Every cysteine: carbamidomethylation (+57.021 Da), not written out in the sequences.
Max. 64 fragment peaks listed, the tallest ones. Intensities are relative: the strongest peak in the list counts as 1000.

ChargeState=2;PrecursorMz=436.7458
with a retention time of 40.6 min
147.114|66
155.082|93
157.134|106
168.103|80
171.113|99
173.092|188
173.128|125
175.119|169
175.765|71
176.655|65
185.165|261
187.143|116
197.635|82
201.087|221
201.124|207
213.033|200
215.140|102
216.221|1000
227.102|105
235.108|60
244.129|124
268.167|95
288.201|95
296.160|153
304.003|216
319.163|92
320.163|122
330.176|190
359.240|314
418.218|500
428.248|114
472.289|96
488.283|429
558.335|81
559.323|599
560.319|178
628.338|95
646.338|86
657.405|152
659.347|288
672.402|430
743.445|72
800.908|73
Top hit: EALAELAR
Confidence: confident, 99%
Modified residues: none
Elemental formula: C37H65N11O13
Calculated monoisotopic mass: 871.4763 Da
Bonds covered: 6 of 7
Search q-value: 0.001
Taxon: Danio rerio
Measured neutral mass: 871.477 Da
What each peak is: 173.092 a2, 175.119 y1, 201.087 b2, 296.160 b3-H2O, 359.240 y3, 488.283 y4, 559.323 y5, 672.402 y6, 743.445 y7

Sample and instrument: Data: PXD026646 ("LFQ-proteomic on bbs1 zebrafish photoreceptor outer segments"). Organism: Danio rerio. Sample details: material: photoreceptor outer segments (retina); genotype: bbs1 knockout; time: adult, 5 months; extract: sucrose gradient enriched outer segments. Proteins were digested with trypsin. Which instrument and fragmentation? Q Exactive HF and HCD.